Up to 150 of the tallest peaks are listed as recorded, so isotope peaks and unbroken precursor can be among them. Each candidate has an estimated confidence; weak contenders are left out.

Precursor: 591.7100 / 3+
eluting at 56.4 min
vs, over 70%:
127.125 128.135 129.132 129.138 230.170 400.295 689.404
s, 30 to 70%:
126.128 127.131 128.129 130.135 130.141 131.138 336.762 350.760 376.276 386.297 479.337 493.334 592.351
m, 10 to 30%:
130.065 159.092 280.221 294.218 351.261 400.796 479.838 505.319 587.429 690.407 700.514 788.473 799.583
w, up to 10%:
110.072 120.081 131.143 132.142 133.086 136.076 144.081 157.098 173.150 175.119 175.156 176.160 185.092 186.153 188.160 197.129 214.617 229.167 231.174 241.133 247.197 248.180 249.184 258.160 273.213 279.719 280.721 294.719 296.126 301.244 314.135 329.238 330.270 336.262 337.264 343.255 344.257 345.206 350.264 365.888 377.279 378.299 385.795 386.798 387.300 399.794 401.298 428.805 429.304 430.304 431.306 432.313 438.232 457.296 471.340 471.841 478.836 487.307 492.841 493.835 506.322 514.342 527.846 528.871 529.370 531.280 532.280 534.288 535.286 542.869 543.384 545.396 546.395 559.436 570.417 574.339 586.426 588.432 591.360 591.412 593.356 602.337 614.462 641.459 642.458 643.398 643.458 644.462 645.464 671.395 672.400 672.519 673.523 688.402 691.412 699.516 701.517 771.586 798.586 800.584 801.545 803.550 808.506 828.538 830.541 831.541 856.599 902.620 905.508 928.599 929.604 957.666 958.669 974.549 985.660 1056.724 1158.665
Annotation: 376.276 -> y1, 505.319 -> y2, 689.404 -> y4, 345.206 -> y4(2+), 788.473 -> y5, 974.549 -> y6, 587.429 -> b1, 294.218 -> b1(2+), 700.514 -> b2, 350.760 -> b2(2+), 799.583 -> b3, 400.295 -> b3(2+), 985.660 -> b4, 493.334 -> b4(2+), 542.869 -> b5(2+), 487.307 -> y2-H2O, 574.339 -> y3-H2O, 671.395 -> y4-H2O, 559.436 -> a1, 672.519 -> a2, 771.586 -> a3, 957.666 -> a4, 157.098 -> int. PS-CO, 185.092 -> int. PS, 197.129 -> int. VP, 296.126 -> int. PSE-H2O, 314.135 -> int. PSE, 159.092 -> imm W, 230.170 -> cleaved tag, 126.128 -> reporter, 127.125 -> reporter, 127.131 -> reporter, 128.129 -> reporter, 128.135 -> reporter, 129.132 -> reporter, 129.138 -> reporter, 130.135 -> reporter, 130.141 -> reporter, 131.138 -> reporter, 131.143 -> reporter, 132.142 -> reporter M+1, 231.174 -> cleaved tag M+1, 294.719 -> b1(2+) M+1, 351.261 -> b2(2+) M+1, 377.279 -> y1 M+1, 400.796 -> b3(2+) M+1, 401.298 -> b3(2+) M+2, 493.835 -> b4(2+) M+1, 506.322 -> y2 M+1, 588.432 -> b1 M+1, 672.400 -> y4-H2O M+1, 673.523 -> a2 M+1, 690.407 -> y4 M+1, 691.412 -> y4 M+2, 701.517 -> b2 M+1, 800.584 -> b3 M+1, 958.669 -> a4 M+1
First choice: (tmt)-K(tmt)LVWVPSEK(tmt) (confidence 0.90)
Modifications: a TMT 6/10/11-plex tag on the N-terminus, a TMT 6/10/11-plex tag on K1 and a TMT 6/10/11-plex tag on K9 | Calculated monoisotopic mass: 1772.1169 Da | Bond coverage: 7 of 8 | From protein: Myosin-11 (Myh11, O08638)

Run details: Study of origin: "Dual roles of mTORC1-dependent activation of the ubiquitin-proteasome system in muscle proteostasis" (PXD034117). This one is from Mus musculus. Conditions of this sample: material: skeletal muscle. Enzymatic digestion was performed using trypsin. Instrument of acquisition: Q Exactive HF.